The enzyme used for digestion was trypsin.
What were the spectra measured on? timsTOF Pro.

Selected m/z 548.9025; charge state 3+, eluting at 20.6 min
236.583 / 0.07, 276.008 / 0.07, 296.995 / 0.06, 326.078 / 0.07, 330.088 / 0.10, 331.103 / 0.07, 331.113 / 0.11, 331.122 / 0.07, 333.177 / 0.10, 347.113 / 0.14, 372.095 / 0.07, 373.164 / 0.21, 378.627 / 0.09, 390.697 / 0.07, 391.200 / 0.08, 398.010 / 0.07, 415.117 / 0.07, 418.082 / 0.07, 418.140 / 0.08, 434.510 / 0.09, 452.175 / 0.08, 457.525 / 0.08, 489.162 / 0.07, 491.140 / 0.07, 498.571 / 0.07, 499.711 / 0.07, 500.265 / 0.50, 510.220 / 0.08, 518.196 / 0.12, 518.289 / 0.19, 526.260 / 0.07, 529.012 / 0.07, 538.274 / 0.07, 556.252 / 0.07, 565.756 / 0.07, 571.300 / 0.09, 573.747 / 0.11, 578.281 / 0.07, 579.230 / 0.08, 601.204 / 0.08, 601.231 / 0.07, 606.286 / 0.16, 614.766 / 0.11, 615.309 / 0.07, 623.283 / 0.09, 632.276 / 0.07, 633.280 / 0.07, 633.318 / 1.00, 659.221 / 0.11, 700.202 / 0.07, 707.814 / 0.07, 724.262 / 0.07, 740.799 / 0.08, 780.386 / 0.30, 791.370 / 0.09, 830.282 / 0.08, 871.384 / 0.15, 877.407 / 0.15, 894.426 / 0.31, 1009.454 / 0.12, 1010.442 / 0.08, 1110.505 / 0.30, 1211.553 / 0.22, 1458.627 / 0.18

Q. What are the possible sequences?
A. WC[+57.0215]STTDNFDQDKK, 99%

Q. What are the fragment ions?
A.
633.318  y5+
894.426  y7+
780.386  y6+
1110.505  y9+
1211.553  y10+
518.289  y4+
1458.627  y12+
606.286  y10++
877.407  y7-NH3+
347.113  b2+
1009.454  y8+
740.799  b12-H2O++
390.697  y6++
615.309  y5-H2O+
331.122  int TDN

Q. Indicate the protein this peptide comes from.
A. Matrix metalloproteinase-9 (MMP9, B5X4C7, Salmo salar), residues 314 to 326; it is shared, with other genes numbering 1.

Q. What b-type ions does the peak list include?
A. b2.

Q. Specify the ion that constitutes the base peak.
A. m/z 633.318 is assigned as y5+, that is, the last 5 residues (DQDKK), charge 1+.